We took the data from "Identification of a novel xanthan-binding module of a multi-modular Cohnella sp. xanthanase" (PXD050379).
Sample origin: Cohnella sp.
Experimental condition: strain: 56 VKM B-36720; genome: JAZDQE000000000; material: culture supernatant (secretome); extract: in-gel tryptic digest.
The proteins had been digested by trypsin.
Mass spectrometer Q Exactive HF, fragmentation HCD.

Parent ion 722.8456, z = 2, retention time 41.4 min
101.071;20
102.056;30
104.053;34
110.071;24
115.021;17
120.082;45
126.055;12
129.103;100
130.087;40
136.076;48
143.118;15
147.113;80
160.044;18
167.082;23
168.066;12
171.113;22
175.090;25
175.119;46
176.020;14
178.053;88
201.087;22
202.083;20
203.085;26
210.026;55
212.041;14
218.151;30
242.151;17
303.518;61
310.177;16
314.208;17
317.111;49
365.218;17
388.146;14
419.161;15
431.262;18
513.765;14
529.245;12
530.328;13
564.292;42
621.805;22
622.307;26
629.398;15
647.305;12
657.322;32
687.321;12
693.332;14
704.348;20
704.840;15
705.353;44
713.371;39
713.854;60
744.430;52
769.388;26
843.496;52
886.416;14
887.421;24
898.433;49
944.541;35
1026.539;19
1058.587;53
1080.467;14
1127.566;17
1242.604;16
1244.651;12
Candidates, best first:
1. MADTKEFQEFAK (0.99)
PTMs: none | Chemical formula: C64H97N15O21S | Calculated monoisotopic mass: 1443.6704 Da | Cleavages seen: 9 of 11 | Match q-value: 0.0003 | From protein: ABC transporter substrate-binding protein (KB449_10490, A0ABT6TEX3) | Stretches of unproven order: F7-E9
Ion assignments:
101.071;20 immonium Q
102.056;30 immonium E
104.053;34 immonium M
110.071;24 unassigned
115.021;17 unassigned
120.082;45 immonium F
126.055;12 unassigned
129.103;100 y1-H2O
130.087;40 y1-NH3
136.076;48 unassigned
143.118;15 unassigned
147.113;80 y1
160.044;18 unassigned
167.082;23 unassigned
168.066;12 unassigned
171.113;22 unassigned
175.090;25 a2
175.119;46 unassigned
176.020;14 unassigned
178.053;88 unassigned
201.087;22 unassigned
202.083;20 unassigned
203.085;26 b2
210.026;55 unassigned
212.041;14 unassigned
218.151;30 y2
242.151;17 unassigned
303.518;61 unassigned
310.177;16 unassigned
314.208;17 unassigned
317.111;49 unassigned
365.218;17 y3
388.146;14 unassigned
419.161;15 b4
431.262;18 unassigned
513.765;14 y8^2
529.245;12 b5-H2O
530.328;13 unassigned
564.292;42 y9^2
621.805;22 y10^2
622.307;26 y10^2+i
629.398;15 unassigned
647.305;12 unassigned
657.322;32 y11^2
687.321;12 unassigned
693.332;14 unassigned
704.348;20 unassigned
704.840;15 unassigned
705.353;44 unassigned
713.371;39 unassigned
713.854;60 unassigned
744.430;52 unassigned
769.388;26 y6
843.496;52 unassigned
886.416;14 unassigned
887.421;24 unassigned
898.433;49 y7
944.541;35 unassigned
1026.539;19 unassigned
1058.587;53 unassigned
1080.467;14 b9
1127.566;17 y9
1242.604;16 y10
1244.651;12 unassigned
Apparently also in the isolation window: SNDANTVDVVNAVK (2+, m/z 723.37): 202.083 b2, 317.111 b3, 388.146 b4, 431.262 y4, 530.328 y5, 629.398 y6, 744.430 y7, 843.496 y8, 944.541 y9, 1058.587 y10, 1244.651 y12